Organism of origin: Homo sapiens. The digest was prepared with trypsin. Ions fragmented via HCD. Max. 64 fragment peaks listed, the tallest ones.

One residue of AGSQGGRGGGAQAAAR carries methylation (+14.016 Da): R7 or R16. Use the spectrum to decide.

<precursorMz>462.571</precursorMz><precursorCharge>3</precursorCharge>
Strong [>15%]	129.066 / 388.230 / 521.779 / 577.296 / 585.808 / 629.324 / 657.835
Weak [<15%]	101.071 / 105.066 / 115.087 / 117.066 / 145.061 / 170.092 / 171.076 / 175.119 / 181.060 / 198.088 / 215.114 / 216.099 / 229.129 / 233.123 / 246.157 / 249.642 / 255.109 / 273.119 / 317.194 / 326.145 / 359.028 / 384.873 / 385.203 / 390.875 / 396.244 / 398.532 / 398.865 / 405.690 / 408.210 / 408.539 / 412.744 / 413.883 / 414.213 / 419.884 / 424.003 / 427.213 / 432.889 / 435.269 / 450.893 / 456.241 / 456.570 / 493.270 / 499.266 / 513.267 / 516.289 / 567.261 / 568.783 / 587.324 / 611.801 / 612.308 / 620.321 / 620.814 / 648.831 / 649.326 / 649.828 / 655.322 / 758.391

R7 is the modified position, so the peptide reads AGSQGGR[Methyl]GGGAQAAAR. Localization to R7 is in line with y3 at 317.194, y4 at 388.230 and y5 at 516.289; localization to R16 is not.

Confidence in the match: very high
Interpreted peaks:
| m/z | ion |
|---|---|
| 175.12 | y1 |
| 246.16 | y2 |
| 317.19 | y3 |
| 388.23 | y4 |
| 516.29 | y5 |
| 587.32 | y6 |
| 758.39 | y9 |
| 493.27 | y11^2 |
| 521.78 | y12^2 |
| 585.81 | y13^2 |
| 390.88 | y13^3 |
| 629.32 | y14^2 |
| 419.88 | y14^3 |
| 657.84 | y15^2 |
| 129.07 | b2 |
| 216.10 | b3 |
| 229.13 | y2-NH3 |
| 499.27 | y5-NH3 |
| 456.24 | y10-NH3^2 |
| 513.27 | y12-NH3^2 |
| 577.30 | y13-NH3^2 |
| 620.32 | y14-H2O^2 |
| 620.81 | y14-NH3^2 |
| 648.83 | y15-H2O^2 |
| 649.33 | y15-NH3^2 |
| 198.09 | b3-H2O |
| 326.15 | b4-H2O |
| 101.07 | a2 |
| 456.57 | precursor-H2O^3 |
| 117.07 | internal-GS-CO |
| 145.06 | internal-GS |
| 255.11 | internal-GSQ-H2O |
| 273.12 | internal-GSQ |
| 649.83 | y15-NH3^2 iso1 |